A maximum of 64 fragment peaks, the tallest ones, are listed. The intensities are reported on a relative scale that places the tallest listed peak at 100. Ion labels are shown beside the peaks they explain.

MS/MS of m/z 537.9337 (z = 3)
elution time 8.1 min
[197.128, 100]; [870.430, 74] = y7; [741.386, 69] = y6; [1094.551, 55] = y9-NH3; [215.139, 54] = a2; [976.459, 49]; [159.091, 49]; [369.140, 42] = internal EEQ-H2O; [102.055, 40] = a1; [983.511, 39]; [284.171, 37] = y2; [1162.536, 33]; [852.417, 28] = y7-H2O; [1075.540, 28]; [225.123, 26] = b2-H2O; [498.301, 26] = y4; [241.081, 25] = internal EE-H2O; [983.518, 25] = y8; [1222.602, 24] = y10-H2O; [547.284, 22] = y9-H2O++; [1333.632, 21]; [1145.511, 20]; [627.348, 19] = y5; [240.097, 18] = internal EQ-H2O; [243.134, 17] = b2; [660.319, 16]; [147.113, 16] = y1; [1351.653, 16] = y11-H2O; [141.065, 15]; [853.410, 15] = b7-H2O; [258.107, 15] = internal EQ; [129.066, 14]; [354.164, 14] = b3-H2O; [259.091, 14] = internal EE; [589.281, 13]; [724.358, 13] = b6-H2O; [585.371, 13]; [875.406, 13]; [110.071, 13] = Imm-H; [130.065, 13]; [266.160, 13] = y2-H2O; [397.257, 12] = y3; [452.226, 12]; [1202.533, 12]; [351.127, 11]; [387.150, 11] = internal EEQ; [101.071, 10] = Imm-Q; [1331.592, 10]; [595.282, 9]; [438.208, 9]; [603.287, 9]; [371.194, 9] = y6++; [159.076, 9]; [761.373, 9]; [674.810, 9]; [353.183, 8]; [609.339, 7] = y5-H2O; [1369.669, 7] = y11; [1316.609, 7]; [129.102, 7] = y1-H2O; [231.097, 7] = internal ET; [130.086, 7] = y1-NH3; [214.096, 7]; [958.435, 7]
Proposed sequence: ELEEQLENETLHK
How sure: confident, 99%
Chemical formula: C68H110N18O27
Calculated mass: 1610.7788 Da
Precursor mass error: +0.3 ppm
Matched intensity: 59%
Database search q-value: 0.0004
Measured neutral mass: 1610.779 Da
Order not fixed by the main ion series: E1-L2, E3-Q5

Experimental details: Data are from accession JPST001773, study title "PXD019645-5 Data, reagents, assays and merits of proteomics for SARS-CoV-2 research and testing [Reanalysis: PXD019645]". The protein sample was treated with trypsin for digestion. Instrument used: Orbitrap Fusion Lumos.